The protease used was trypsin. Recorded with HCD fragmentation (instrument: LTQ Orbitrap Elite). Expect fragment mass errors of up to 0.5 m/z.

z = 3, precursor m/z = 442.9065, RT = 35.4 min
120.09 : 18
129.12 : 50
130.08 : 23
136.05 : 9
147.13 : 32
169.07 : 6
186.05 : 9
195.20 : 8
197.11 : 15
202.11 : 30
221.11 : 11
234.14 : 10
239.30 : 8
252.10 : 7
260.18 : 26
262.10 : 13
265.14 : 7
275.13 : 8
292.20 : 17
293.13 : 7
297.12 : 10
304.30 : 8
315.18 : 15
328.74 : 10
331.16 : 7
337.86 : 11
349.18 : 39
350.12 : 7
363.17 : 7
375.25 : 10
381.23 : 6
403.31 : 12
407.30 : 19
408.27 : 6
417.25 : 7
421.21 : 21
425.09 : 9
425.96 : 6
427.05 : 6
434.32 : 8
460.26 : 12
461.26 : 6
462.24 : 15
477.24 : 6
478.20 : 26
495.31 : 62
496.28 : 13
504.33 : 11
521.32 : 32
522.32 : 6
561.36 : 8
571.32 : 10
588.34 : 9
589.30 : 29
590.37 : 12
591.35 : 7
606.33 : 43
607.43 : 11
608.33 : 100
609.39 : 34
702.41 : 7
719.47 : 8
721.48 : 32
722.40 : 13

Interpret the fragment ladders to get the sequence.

Precursor (3+) at m/z 442.9065: neutral mass 1325.698 Da.

y ions read from the C-terminal end; the starting point is water plus a proton (19.018):
y1 147.13: +128.11 = K/Q
y2 260.18: +113.05 = L/I
y3 407.30: +147.12 = F
y4 521.32: +114.02 = N
y5 608.33: +87.01 = S
y6 721.48: +113.15 = L/I
Last y -> MH+ (whole peptide): 605.22 = an unread stretch

We read the b series from the N-terminus, starting from a proton (1.007):
b2 292.20: +291.19 = a gap that could be K/Q + Y
b3 421.21: +129.01 = E
b4 478.20: +56.99 = G
b5 606.33: +128.13 = K/Q
b6 719.47: +113.14 = L/I

Sequence with mass gaps: [gap 291.19]EG(K/Q)LSNFL(K/Q). L is written for L/I.

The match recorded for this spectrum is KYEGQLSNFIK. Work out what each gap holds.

The gap of 291.19 is KY, calculated 291.158.
Calculated mass 1325.698 Da; observed 1325.698 Da.

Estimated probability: 99%
Annotation:
mz,ion
120.09,Imm-F
129.12,y1-H2O+
136.05,Imm-Y
147.13,y1+
260.18,y2+
275.13,b2-NH3+
292.20,b2+
407.30,y3+
408.27,y3+ isotope
421.21,b3+
460.26,b4-H2O+
478.20,b4+
504.33,y4-NH3+
521.32,y4+
522.32,y4+ isotope
606.33,b5+
607.43,b5+ isotope
608.33,y5+
609.39,y5+ isotope
719.47,b6+
721.48,y6+
722.40,y6+ isotope